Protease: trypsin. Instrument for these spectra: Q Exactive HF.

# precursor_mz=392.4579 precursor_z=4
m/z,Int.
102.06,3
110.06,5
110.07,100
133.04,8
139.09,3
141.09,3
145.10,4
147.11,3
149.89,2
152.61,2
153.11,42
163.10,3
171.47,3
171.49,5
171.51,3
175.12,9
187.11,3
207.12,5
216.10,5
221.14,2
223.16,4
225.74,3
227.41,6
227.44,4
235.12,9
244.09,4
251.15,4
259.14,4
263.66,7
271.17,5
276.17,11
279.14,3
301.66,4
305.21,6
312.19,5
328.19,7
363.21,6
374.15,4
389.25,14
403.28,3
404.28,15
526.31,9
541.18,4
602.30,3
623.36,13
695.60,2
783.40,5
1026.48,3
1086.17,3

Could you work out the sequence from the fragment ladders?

The precursor's neutral mass is 1565.802 Da, given m/z 392.4579 and charge 4+.

y ladder, starting at 19.018 for water plus a proton, read from the C-terminus:
y1 175.12: +156.10 = R
y2 276.17: +101.05 = T
y3 389.25: +113.08 = L/I
y4 526.31: +137.06 = H
y5 623.36: +97.05 = P
y6 783.40: +160.04 = C(+57.02)
y8 1026.48: +243.08 = perhaps D + Q, or E + N (order unknown)
MH+ minus the last y ion: 540.33 = perhaps H + V, after taking off the terminal +304.21 (order unknown)

These steps get as far as [540.33][243.08]C[Carbamidomethyl]PHLTR, leaving the gaps open. Read L as L or I.

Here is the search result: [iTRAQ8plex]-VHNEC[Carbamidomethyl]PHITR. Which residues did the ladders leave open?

[iTRAQ8plex]-VH accounts for the 540.33 gap (calc. 540.333).
NE accounts for the 243.08 gap (calc. 243.086).
Total: 1565.804 Da calculated, 1565.802 Da from the precursor.

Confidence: 99%
Identified fragments:
y1	175.12
y2	276.17
y3	389.25
y4	526.31
y4^2+	263.66
y5	623.36
y5^2+	312.19
y6	783.40
y8	1026.48
b1	404.28
b2^2+	271.17
b3^2+	328.19
y2-NH3	259.14
PH-CO internal	207.12
NE-CO internal	216.10
HI-CO internal	223.16
PH internal	235.12
NE internal	244.09
HI internal	251.15
HNEC[Carbamidomethyl] internal	541.18
imm E	102.06
imm H	110.07
imm C(cam)	133.04